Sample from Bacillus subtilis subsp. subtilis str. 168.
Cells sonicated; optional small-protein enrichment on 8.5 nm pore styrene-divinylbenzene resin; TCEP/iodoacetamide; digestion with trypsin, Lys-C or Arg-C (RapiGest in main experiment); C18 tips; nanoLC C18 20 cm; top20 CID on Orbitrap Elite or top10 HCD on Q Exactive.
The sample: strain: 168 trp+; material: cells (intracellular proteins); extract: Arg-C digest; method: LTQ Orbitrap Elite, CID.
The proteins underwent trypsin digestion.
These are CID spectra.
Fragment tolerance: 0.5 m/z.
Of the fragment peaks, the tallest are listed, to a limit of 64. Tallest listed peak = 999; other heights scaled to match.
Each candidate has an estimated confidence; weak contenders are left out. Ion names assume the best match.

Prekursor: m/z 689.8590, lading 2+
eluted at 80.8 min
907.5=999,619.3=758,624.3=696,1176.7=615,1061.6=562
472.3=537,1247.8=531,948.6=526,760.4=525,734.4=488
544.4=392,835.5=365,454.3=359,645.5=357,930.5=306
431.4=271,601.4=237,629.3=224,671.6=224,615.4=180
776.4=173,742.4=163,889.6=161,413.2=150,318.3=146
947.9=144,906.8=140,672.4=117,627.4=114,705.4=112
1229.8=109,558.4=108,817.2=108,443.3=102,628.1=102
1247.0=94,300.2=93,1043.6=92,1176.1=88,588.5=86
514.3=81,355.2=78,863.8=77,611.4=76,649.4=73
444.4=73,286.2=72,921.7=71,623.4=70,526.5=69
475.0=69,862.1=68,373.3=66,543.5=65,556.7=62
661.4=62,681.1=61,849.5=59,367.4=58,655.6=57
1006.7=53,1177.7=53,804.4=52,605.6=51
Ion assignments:
y3 318.3
y4 431.4
y5 544.4
y6 645.5
y7 760.4
y8 907.5
y9 1006.7
b3 286.2
b4 373.3
b5 472.3
b6 619.3
b7 734.4
b8 835.5
b9 948.6
b10 1061.6
b11 1176.7
b12 1247.8
y3-H2O 300.2
y4-H2O 413.2
y5-H2O 526.5
y7-H2O 742.4
y8-H2O 889.6
b4-H2O 355.2
b5-H2O 454.3
b6-H2O 601.4
b9-H2O 930.5
b10-H2O 1043.6
b12-H2O 1229.8
prec-H2O 2+ 681.1
b11 isotope 1177.7
Candidate sequences:
1) AVDSVFDTILDAL, probability 99%
Modified residues: none; Formula: C62H99N13O22; Calculated mass: 1377.7028 Da; Mass error: +0.5 ppm; Share of listed intensity explained: 70%; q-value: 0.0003; Neutral mass: 1377.703 Da; Order not fixed by the main ion series: A1-D3